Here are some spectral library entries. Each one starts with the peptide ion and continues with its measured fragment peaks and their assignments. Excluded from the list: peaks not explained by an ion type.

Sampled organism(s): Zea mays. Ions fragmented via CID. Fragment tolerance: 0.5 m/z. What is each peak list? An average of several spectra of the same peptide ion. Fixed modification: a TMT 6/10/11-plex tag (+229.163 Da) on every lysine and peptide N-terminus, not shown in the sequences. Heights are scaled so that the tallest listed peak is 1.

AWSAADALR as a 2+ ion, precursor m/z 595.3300
175.19 <0.076> y1+ | 273.31 <0.099> a1+ or y5++ | 301.25 <0.143> b1+ | 359.24 <0.756> y3+ | 360.27 <0.091> y3+ M+1 | 459.39 <0.066> a2+
474.36 <0.103> y4+ | 487.34 <0.214> b2+ | 488.42 <0.085> b2+ M+1 | 546.39 <0.082> a3+ | 556.49 <0.087> b3-H2O+ | 616.44 <0.087> y6+
645.32 <0.208> b4+ | 646.42 <0.050> b4+ M+1 | 703.49 <0.130> y7+ | 716.33 <0.154> b5+ | 717.28 <0.075> b5+ M+1 | 831.34 <1.000> b6+
832.43 <0.245> b6+ M+1 | 889.46 <0.197> y8+ | 890.50 <0.071> y8+ M+1 | 902.45 <0.273> b7+ | 903.32 <0.095> b7+ M+1 | 1015.45 <0.112> b8+
1016.42 <0.055> b8+ M+1
How sure: 0.99

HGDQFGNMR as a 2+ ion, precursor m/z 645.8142
339.27 <0.060> a1+ | 367.14 <0.185> b1+ | 424.31 <0.062> b2+ | 477.36 <0.043> y4+ | 493.36 <0.084> b7++ | 539.34 <1.000> b3+
540.40 <0.142> b3+ M+1 | 734.33 <0.173> y6-H2O+ | 752.36 <0.828> y6+ | 753.49 <0.272> y6+ M+1 | 786.49 <0.091> a5+ | 924.48 <0.336> y8+
925.48 <0.078> y8+ M+1 | 985.48 <0.088> b7+ | 1116.65 <0.084> b8+ | 1117.64 <0.035> b8+ M+1
How sure: 0.99